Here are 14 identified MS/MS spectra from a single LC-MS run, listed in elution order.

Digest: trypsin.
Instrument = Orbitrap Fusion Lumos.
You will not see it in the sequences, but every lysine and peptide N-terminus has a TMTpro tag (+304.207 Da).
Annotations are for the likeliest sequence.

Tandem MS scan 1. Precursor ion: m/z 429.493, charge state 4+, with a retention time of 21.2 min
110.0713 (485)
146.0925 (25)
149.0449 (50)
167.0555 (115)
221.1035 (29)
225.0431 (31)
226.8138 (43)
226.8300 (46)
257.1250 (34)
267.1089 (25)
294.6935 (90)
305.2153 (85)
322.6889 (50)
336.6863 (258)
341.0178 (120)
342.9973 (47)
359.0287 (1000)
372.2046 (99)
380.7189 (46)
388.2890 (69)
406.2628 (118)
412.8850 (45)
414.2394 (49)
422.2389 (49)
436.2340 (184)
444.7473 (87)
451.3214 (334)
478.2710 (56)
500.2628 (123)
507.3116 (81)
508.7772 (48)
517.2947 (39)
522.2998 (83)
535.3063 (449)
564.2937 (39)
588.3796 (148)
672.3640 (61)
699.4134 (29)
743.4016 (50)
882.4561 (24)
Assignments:
* 451.3214 = y1+
* 588.3796 = y2+
* 294.6935 = y2++
* 522.2998 = y6++
* 406.2628 = b1+
* 535.3063 = b2+
* 672.3640 = b3+
* 336.6863 = b3++
* 743.4016 = b4+
* 372.2046 = b4++
* 436.2340 = b5++
* 500.2628 = b6++
* 564.2937 = b7++
* 699.4134 = y3-NH3+
* 414.2394 = y4-NH3++
* 478.2710 = y5-NH3++
* 517.2947 = b2-H2O+
* 507.3116 = a2+
* 257.1250 = int(QQ)
* 267.1089 = int(EH)
* 110.0713 = immonium H
* 305.2153 = intact tag
Candidates:
  TEHAQQQHK (99%)
Calculated mass: 1713.9408 Da

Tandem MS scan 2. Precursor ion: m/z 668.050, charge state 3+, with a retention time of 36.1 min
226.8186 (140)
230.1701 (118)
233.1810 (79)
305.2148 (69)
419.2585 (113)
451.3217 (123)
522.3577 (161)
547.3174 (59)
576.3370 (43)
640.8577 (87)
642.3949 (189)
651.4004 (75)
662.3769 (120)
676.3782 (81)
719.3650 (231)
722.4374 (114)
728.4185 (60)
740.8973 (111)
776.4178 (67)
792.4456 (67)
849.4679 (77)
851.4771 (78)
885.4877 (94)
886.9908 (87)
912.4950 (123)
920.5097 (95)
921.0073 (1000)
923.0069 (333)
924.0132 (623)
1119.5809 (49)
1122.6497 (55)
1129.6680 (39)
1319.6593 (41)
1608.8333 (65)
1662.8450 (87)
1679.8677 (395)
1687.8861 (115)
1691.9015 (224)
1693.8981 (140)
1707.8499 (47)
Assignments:
* 451.3217 = y1+
* 522.3577 = y2+
* 651.4004 = y3+
* 722.4374 = y4+
* 851.4771 = y5+
* 642.3949 = y6++
* 728.4185 = y8++
* 792.4456 = y9++
* 419.2585 = b1+
* 547.3174 = b2+
* 719.3650 = b4+
* 576.3370 = b5++
* 640.8577 = b6++
* 676.3782 = b7++
* 740.8973 = b8++
* 776.4178 = b9++
* 662.3769 = p-NH3+++
* 305.2148 = intact tag
Candidates:
  NQGDKEAEAK (99%)
Calculated mass: 2001.1313 Da

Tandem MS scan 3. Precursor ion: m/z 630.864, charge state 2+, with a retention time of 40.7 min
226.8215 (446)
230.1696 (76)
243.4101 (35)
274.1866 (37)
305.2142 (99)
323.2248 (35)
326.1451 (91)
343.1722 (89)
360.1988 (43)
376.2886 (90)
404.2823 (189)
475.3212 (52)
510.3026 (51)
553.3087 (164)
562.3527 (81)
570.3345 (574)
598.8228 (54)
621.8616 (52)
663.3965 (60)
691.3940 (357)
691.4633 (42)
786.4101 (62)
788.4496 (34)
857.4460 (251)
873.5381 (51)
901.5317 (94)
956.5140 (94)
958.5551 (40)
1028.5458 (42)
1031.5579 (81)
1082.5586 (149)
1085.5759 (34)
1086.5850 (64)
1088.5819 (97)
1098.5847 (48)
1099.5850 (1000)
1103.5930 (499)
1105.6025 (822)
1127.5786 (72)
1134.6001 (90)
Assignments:
* 360.1988 = y3+
* 570.3345 = y5+
* 786.4101 = y7+
* 857.4460 = y8+
* 404.2823 = b1+
* 475.3212 = b2+
* 562.3527 = b3+
* 691.3940 = b4+
* 788.4496 = b5+
* 901.5317 = b6+
* 958.5551 = b7+
* 343.1722 = y3-NH3+
* 553.3087 = y5-NH3+
* 376.2886 = a1+
* 663.3965 = a4+
* 873.5381 = a6+
* 621.8616 = p-H2O++
* 305.2142 = intact tag
Candidates:
  VASEPIGQR (99%)
Calculated mass: 1259.7158 Da

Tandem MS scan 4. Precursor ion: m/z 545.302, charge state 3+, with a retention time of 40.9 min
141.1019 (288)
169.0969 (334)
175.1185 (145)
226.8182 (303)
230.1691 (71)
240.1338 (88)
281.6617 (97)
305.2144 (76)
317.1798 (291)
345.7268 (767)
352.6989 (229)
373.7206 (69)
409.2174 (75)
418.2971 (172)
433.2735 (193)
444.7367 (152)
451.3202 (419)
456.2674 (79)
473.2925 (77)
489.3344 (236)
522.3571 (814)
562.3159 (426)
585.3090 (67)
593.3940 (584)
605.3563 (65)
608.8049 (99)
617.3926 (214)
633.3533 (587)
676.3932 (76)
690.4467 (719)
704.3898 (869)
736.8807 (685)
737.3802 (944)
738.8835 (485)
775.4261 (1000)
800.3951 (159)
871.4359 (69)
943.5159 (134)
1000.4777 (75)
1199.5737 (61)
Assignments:
* 175.1185 = y1+
* 473.2925 = y4+
* 409.2174 = y7++
* 444.7367 = y8++
* 608.8049 = y11++
* 418.2971 = b1+
* 489.3344 = b2+
* 617.3926 = b3+
* 456.2674 = y4-NH3+
* 585.3090 = y5-NH3+
* 800.3951 = y7-NH3+
* 871.4359 = y8-NH3+
* 1000.4777 = y9-NH3+
* 1199.5737 = y11-NH3+
* 305.2144 = intact tag
Candidates:
  LAQEASQEAARR (90%)
Calculated mass: 1632.8868 Da

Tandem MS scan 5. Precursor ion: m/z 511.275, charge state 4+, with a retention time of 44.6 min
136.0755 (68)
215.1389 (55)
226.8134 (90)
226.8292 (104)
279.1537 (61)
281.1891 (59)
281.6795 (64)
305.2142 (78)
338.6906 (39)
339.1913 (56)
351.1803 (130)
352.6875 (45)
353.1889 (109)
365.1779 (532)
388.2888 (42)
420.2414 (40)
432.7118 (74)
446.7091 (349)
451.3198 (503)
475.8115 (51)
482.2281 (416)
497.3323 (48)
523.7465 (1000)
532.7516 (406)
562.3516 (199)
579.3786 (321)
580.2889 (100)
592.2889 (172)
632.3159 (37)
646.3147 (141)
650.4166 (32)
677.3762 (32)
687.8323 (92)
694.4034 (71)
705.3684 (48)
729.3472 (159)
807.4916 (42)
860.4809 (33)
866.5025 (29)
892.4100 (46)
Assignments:
* 451.3198 = y1+
* 579.3786 = y2+
* 650.4166 = y3+
* 420.2414 = b1+
* 592.2889 = b3+
* 729.3472 = b4+
* 365.1779 = b4++
* 892.4100 = b5+
* 446.7091 = b5++
* 482.2281 = b6++
* 532.7516 = b7++
* 646.3147 = b9++
* 562.3516 = y2-NH3+
* 281.6795 = y2-NH3++
* 523.7465 = b7-H2O++
* 580.2889 = b8-H2O++
* 687.8323 = b10-H2O++
* 215.1389 = int(TL)
* 136.0755 = immonium Y
* 305.2142 = intact tag
Candidates:
  DGDHYATLNTAQK (99%)
Calculated mass: 2041.0726 Da

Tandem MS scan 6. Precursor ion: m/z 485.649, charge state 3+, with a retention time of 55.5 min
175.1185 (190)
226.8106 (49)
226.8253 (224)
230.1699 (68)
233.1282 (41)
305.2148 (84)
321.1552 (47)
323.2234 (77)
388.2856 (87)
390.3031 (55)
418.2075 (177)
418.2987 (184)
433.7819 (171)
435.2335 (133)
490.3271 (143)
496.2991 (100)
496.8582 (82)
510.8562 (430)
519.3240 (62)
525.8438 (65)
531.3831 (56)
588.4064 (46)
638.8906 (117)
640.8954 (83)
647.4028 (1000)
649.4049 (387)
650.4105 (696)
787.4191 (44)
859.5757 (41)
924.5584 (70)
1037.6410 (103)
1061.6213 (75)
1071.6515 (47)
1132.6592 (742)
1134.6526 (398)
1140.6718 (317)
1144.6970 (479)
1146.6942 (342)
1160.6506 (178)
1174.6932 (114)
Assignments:
* 175.1185 = y1+
* 435.2335 = y3+
* 924.5584 = y5+
* 1037.6410 = y6+
* 519.3240 = y6++
* 418.2987 = b1+
* 531.3831 = b2+
* 588.4064 = b3+
* 510.8562 = b4++
* 321.1552 = y2-NH3+
* 418.2075 = y3-NH3+
* 390.3031 = a1+
* 305.2148 = intact tag
Candidates:
  ILGKPYR (95%)
Calculated mass: 1453.9266 Da

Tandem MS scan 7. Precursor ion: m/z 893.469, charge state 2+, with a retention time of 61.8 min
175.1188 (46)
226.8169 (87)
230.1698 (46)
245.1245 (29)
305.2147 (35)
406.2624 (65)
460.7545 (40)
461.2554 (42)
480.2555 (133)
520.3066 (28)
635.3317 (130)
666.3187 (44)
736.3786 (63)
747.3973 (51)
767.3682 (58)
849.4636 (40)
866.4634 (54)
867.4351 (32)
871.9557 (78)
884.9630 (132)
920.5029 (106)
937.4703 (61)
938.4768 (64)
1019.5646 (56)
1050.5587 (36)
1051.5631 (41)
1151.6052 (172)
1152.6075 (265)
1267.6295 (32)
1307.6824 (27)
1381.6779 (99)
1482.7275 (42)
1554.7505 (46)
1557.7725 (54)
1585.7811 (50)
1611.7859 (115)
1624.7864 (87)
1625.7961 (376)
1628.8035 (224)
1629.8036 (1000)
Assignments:
* 175.1188 = y1+
* 480.2555 = y4+
* 666.3187 = y6+
* 767.3682 = y7+
* 937.4703 = y9+
* 1050.5587 = y10+
* 1151.6052 = y11+
* 406.2624 = b1+
* 520.3066 = b2+
* 635.3317 = b3+
* 736.3786 = b4+
* 849.4636 = b5+
* 920.5029 = b6+
* 1019.5646 = b7+
* 245.1245 = y2-NH3+
* 884.9630 = p-NH3++
* 305.2147 = intact tag
* 938.4768 = y9+ M+1
* 1051.5631 = y10+ M+1
Candidates:
  TNDTLAVTGEAFSR (99%)
Calculated mass: 1784.9229 Da

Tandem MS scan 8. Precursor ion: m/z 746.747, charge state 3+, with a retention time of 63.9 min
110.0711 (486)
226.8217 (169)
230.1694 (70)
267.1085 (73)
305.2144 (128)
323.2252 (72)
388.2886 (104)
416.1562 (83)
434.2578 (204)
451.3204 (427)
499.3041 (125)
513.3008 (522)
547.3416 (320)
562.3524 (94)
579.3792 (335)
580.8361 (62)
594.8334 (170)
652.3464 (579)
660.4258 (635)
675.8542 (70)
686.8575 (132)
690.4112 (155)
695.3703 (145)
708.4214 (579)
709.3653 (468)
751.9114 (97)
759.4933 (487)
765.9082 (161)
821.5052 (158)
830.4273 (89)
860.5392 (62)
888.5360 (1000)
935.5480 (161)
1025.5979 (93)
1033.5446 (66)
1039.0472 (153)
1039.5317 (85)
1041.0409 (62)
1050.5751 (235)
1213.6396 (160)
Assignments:
* 451.3204 = y1+
* 579.3792 = y2+
* 708.4214 = y3+
* 821.5052 = y4+
* 935.5480 = y5+
* 1050.5751 = y6+
* 1213.6396 = y7+
* 675.8542 = y8++
* 434.2578 = b1+
* 547.3416 = b2+
* 660.4258 = b3+
* 759.4933 = b4+
* 888.5360 = b5+
* 1025.5979 = b6+
* 513.3008 = b6++
* 594.8334 = b7++
* 652.3464 = b8++
* 709.3653 = b9++
* 765.9082 = b10++
* 830.4273 = b11++
* 562.3524 = y2-NH3+
* 690.4112 = y3-H2O+
* 1033.5446 = y6-NH3+
* 860.5392 = a5+
* 267.1085 = int(EH)
* 416.1562 = int(HYD)
* 110.0711 = immonium H
* 305.2144 = intact tag
Candidates:
  EILVEHYDNIEQK (99%)
Calculated mass: 2237.2189 Da

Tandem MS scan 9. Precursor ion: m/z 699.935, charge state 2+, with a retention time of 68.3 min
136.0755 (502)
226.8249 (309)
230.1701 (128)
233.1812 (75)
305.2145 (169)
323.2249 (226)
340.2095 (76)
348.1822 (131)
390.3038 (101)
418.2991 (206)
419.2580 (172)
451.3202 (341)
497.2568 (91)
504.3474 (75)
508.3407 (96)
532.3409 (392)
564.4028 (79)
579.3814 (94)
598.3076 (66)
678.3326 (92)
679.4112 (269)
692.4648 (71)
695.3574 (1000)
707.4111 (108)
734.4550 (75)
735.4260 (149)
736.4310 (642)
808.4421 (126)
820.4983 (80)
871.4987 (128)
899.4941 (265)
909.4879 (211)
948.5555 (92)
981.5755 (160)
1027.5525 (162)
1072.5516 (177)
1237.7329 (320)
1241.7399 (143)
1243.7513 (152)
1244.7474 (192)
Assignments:
* 451.3202 = y1+
* 579.3814 = y2+
* 692.4648 = y3+
* 981.5755 = y6+
* 418.2991 = b1+
* 707.4111 = b4+
* 820.4983 = b5+
* 948.5555 = b6+
* 390.3038 = a1+
* 305.2145 = intact tag
Candidates:
  ITGMLQK (95%)
Calculated mass: 1397.8562 Da
Likely interfering peptide: NIFGYQYTIPTHQGR (3+), giving y4+ 497.2568, b2+ 532.3409, y5+ 598.3076, b3+ 679.4112, y6+ 695.3574, b4+ 736.4310, y7+ 808.4421, b5+ 899.4941, y8+ 909.4879, b6+ 1027.5525, y9+ 1072.5516

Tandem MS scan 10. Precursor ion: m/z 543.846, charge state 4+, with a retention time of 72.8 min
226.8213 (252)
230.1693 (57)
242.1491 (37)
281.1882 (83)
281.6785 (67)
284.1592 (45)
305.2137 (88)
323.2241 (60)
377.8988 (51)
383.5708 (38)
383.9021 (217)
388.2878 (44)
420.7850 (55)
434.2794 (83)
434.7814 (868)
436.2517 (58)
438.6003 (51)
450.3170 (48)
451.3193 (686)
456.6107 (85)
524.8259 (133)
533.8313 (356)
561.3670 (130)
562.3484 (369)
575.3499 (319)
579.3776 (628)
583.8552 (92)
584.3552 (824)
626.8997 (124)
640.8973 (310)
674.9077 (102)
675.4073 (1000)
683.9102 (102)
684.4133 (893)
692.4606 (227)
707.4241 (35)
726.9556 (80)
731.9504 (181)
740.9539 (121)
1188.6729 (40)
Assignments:
* 451.3193 = y1+
* 579.3776 = y2+
* 692.4606 = y3+
* 436.2517 = b1+
* 434.7814 = b2++
* 533.8313 = b4++
* 584.3552 = b5++
* 640.8973 = b6++
* 684.4133 = b7++
* 740.9539 = b8++
* 561.3670 = y2-H2O+
* 562.3484 = y2-NH3+
* 281.6785 = y2-NH3++
* 524.8259 = b4-H2O++
* 575.3499 = b5-H2O++
* 675.4073 = b7-H2O++
* 731.9504 = b8-H2O++
* 242.1491 = int(LQ)
* 305.2137 = intact tag
Candidates:
  MKPTTISLLQK (99%)
Calculated mass: 2171.3533 Da

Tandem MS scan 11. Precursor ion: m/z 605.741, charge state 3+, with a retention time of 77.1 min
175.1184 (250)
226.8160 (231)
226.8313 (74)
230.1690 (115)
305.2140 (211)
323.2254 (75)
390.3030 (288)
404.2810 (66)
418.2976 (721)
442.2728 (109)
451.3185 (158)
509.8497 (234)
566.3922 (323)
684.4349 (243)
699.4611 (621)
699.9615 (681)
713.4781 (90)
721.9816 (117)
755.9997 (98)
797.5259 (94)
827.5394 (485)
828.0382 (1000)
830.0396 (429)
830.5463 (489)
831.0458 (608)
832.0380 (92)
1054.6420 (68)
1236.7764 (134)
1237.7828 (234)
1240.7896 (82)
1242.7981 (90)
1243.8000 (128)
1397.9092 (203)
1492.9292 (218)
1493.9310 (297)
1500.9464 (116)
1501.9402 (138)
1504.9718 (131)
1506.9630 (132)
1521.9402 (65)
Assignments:
* 175.1184 = y1+
* 684.4349 = y6+
* 797.5259 = y7+
* 1397.9092 = y10+
* 699.4611 = y10++
* 418.2976 = b1+
* 509.8497 = b4++
* 566.3922 = b5++
* 721.9816 = b8++
* 713.4781 = b8-NH3++
* 390.3030 = a1+
* 305.2140 = intact tag
* 699.9615 = y10++ M+1
Candidates:
  LPAKLPITVVR (99%)
Calculated mass: 1814.2003 Da

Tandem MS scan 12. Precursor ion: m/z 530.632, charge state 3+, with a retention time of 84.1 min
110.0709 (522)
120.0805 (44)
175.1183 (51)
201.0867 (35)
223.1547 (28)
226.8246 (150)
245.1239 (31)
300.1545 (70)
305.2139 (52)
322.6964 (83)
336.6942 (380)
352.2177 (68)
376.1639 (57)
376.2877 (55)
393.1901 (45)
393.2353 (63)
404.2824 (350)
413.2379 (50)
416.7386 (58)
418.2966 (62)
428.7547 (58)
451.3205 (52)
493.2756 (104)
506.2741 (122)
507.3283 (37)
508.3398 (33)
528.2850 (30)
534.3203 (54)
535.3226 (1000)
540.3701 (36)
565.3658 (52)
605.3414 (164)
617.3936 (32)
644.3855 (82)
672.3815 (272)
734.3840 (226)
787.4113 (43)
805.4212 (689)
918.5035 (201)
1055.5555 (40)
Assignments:
* 175.1183 = y1+
* 393.1901 = y3+
* 506.2741 = y4+
* 605.3414 = y5+
* 734.3840 = y6+
* 805.4212 = y7+
* 918.5035 = y8+
* 1055.5555 = y9+
* 528.2850 = y9++
* 404.2824 = b1+
* 535.3226 = b2+
* 672.3815 = b3+
* 336.6942 = b3++
* 393.2353 = b4++
* 428.7547 = b5++
* 493.2756 = b6++
* 245.1239 = y2-NH3+
* 376.1639 = y3-NH3+
* 787.4113 = y7-H2O+
* 376.2877 = a1+
* 507.3283 = a2+
* 644.3855 = a3+
* 201.0867 = int(AE)
* 300.1545 = int(AEV)
* 413.2379 = int(IAEV)
* 110.0709 = immonium H
* 305.2139 = intact tag
Candidates:
  VMHIAEVLMSR (99%)
Calculated mass: 1588.8754 Da

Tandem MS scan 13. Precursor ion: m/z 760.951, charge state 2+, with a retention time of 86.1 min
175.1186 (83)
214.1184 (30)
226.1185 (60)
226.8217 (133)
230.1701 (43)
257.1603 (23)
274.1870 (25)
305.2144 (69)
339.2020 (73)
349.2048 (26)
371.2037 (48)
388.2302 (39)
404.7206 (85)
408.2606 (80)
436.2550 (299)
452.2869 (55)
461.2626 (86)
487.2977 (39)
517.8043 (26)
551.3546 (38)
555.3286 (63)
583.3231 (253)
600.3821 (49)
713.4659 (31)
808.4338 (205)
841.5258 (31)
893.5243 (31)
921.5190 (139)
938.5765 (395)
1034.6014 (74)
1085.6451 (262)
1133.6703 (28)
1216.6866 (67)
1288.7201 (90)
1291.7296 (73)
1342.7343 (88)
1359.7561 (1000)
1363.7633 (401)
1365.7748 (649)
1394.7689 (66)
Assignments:
* 175.1186 = y1+
* 274.1870 = y2+
* 388.2302 = y3+
* 487.2977 = y4+
* 600.3821 = y5+
* 713.4659 = y6+
* 841.5258 = y7+
* 938.5765 = y8+
* 1085.6451 = y9+
* 436.2550 = b1+
* 583.3231 = b2+
* 808.4338 = b4+
* 921.5190 = b5+
* 1034.6014 = b6+
* 1133.6703 = b7+
* 257.1603 = y2-NH3+
* 371.2037 = y3-NH3+
* 408.2606 = a1+
* 555.3286 = a2+
* 893.5243 = a5+
* 214.1184 = int(VN)
* 226.1185 = int(PQ)
* 339.2020 = int(PQI)
* 452.2869 = int(PQIL)
* 551.3546 = int(PQILV)
* 305.2144 = intact tag
Candidates:
  MFPQILVNVR (99%)
Calculated mass: 1519.8869 Da

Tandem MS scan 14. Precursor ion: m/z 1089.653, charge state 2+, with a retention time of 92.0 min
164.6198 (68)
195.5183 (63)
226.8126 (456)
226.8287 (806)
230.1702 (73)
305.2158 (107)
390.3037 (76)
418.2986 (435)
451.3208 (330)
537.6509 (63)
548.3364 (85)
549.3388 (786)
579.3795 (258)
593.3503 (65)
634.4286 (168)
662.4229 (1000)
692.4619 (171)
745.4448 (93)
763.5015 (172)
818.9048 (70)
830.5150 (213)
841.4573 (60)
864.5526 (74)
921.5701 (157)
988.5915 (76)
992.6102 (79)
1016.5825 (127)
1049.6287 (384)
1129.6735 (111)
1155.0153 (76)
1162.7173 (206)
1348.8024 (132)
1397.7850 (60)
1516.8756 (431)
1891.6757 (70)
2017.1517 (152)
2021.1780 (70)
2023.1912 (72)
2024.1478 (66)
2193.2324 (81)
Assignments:
* 451.3208 = y1+
* 579.3795 = y2+
* 692.4619 = y3+
* 763.5015 = y4+
* 864.5526 = y5+
* 921.5701 = y6+
* 992.6102 = y7+
* 1049.6287 = y8+
* 1162.7173 = y9+
* 1348.8024 = y10+
* 1516.8756 = y12+
* 418.2986 = b1+
* 549.3388 = b2+
* 662.4229 = b3+
* 830.5150 = b5+
* 1016.5825 = b6+
* 1129.6735 = b7+
* 1397.7850 = b11-H2O+
* 390.3037 = a1+
* 634.4286 = a3+
* 305.2158 = intact tag
Candidates:
  LMLPAWLGAGTALQK (99%)
Calculated mass: 2177.2892 Da